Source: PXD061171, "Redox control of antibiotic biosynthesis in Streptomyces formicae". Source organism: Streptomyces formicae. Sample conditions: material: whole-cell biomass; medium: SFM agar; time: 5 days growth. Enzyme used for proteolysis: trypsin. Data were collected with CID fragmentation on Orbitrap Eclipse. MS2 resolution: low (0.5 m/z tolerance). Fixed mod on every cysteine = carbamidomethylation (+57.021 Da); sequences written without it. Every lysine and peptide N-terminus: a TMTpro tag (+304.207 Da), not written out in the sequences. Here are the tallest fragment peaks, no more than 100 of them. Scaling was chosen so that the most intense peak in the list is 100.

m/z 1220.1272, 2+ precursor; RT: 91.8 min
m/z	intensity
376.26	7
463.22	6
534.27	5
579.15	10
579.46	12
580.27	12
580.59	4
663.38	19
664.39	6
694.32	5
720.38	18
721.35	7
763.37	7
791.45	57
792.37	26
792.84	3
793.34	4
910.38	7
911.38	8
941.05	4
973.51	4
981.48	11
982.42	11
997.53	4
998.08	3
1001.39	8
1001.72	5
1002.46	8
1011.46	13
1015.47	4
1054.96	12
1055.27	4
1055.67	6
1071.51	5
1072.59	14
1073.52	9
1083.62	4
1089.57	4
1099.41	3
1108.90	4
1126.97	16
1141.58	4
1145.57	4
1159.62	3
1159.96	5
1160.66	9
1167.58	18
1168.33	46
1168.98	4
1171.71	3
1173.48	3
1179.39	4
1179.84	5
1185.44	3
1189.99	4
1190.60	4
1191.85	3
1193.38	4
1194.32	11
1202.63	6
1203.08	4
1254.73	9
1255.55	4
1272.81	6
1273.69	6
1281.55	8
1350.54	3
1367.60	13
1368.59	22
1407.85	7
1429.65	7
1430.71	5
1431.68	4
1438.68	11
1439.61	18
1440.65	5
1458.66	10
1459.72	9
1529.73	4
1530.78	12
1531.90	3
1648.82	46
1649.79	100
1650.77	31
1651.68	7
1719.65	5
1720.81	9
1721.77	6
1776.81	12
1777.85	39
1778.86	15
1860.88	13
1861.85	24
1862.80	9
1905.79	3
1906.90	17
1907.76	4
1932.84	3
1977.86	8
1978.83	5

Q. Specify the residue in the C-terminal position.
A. The residue is arginine (R).

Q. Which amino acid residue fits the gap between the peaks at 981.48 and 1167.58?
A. Gap of 186.10 observed, consistent with residue mass 186.08 for tryptophan (W).

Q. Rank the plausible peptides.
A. ASAEGAPIASLWASEDAIYGR, probability 99%

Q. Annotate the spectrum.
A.
| m/z | ion |
|---|---|
| 791.45 | b6 |
| 1648.82 | y15 |
| 792.37 | b6+i |
| 663.38 | b4 |
| 1167.58 | y10 |
| 720.38 | b5 |
| 1072.59 | b9 |
| 1367.60 | y12 |
| 1860.88 | b16 |
| 1776.81 | y17 |
| 579.46 | y5 |
| 1438.68 | y13 |
| 981.48 | y9 |
| 1458.66 | b12 |
| 1459.72 | b12+i |
| 1254.73 | b11-H2O |
| 1073.52 | b9+i |
| 910.38 | y8 |
| 376.26 | b1 |
| 721.35 | b5+i |
| 763.37 | a6 |
| 463.22 | b2 |
| 1272.81 | b11 |
| 664.39 | b4+i |
| 694.32 | y6 |
| 534.27 | b3 |
| 1529.73 | b13 |
| 1255.55 | b11-H2O+i |
| 973.51 | a8 |
| 1141.58 | b10-H2O |
| 1159.62 | b10 |
| 1350.54 | y12-NH3 |

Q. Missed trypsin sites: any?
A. No site was missed.

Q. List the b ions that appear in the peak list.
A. b1, b2, b3, b4, b5, b6, b9, b10, b11, b12, b13 and b16.

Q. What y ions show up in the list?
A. y5, y6, y8, y9, y10, y12, y13, y15 and y17.